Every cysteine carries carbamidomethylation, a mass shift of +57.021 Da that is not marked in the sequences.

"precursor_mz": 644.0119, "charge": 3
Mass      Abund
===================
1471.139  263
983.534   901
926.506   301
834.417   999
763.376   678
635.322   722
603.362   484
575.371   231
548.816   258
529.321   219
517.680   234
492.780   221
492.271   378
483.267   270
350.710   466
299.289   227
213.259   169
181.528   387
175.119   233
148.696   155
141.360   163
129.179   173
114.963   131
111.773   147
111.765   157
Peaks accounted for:
175.119,y1
635.322,y5
763.376,y6
834.417,y7
603.362,b5
350.710,b6^2
926.506,b8
983.534,b9
492.271,b9^2
548.816,b10^2
483.267,b9-18^2
575.371,a5
Best candidate: VFRSIPPEGLAQSELMR
Conf.: 99%
Also possible: none found
Modified residues: none; Formula: C85H140N24O25S; Calculated mass: 1929.0142 Da; Precursor mass error: -0.2 ppm; Matched intensity: 69%; Cleavages seen: 8 of 16; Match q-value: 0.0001; Order not shown by the fragments: V1-I5, P7-E8, S13-M16

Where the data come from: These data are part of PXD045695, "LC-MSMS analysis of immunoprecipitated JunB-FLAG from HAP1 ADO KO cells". The sample was obtained from Homo sapiens. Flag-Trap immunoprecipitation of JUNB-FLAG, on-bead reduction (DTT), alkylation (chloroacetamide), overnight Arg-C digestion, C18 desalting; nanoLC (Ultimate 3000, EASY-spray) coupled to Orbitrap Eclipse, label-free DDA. The sample: strain: HAP1; material: cells; genotype: ADO knockout, transfected with JUNB-FLAG plasmid; health: chronic myelogenous leukemia derived cell line; treatment: non-targeting control siRNA; dose: 25 nM siRNA; medium: IMDM; extract: JUNB-FLAG immunoprecipitation (Flag-Trap), Arg-C digest. The measurements used Orbitrap Eclipse as the mass spectrometer and HCD for fragmentation.